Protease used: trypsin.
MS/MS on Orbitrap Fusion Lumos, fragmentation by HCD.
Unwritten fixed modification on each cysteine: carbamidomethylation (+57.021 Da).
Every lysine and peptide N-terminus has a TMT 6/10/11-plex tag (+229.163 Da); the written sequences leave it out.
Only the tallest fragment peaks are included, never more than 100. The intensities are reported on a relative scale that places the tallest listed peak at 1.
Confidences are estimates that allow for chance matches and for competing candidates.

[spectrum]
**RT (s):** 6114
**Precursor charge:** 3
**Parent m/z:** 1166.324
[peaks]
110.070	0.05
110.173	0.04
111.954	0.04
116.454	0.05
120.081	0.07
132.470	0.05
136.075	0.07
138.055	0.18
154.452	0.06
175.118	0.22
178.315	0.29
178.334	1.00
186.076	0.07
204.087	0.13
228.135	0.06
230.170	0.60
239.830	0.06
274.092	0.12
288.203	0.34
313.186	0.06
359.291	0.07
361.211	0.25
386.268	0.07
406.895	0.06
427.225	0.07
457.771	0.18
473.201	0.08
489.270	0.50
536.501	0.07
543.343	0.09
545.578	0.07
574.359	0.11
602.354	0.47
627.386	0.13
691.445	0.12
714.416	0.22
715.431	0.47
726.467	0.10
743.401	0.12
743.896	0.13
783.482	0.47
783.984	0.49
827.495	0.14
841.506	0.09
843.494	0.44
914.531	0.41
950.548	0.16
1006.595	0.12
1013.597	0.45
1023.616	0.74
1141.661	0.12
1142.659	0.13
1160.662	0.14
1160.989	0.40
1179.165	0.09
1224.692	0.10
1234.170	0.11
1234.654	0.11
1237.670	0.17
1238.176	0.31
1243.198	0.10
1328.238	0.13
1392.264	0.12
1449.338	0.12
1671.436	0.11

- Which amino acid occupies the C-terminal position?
  That is arginine (R).

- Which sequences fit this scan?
  MQILQAVQTNELAFDNAKPVISPLELR [99%]

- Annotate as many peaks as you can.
  120.081 Imm-F; 175.118 y1+; 228.135 int(VQ); 230.170 tag ion; 288.203 y2+; 313.186 int(LQA); 361.211 b1+; 473.201 int(QTNE); 489.270 b2+; 543.343 int(NAK); 574.359 a3+; 602.354 b3+; 627.386 y5+; 714.416 y6+; 715.431 b4+; 726.467 y11++; 783.482 y12++; 783.984 y12++ isotope; 827.495 y7+; 843.494 b5+; 914.531 b6+; 1006.595 y16++; 1013.597 b7+; 1023.616 y9+; 1141.661 b8+; 1142.659 b8+ isotope; 1160.662 p-NH3+++; 1160.989 p-NH3+++ isotope; 1224.692 b9-H2O+; 1234.170 y20-NH3++; 1237.670 b18++; 1238.176 b18++ isotope; 1392.264 b21++

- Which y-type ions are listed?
  y1, y2, y5, y6, y7, y9, y11, y12 and y16.

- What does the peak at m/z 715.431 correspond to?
  m/z 715.431, ion b4+, the first 4 residues (MQIL), charge 1+.

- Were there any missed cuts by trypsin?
  No missed cleavages.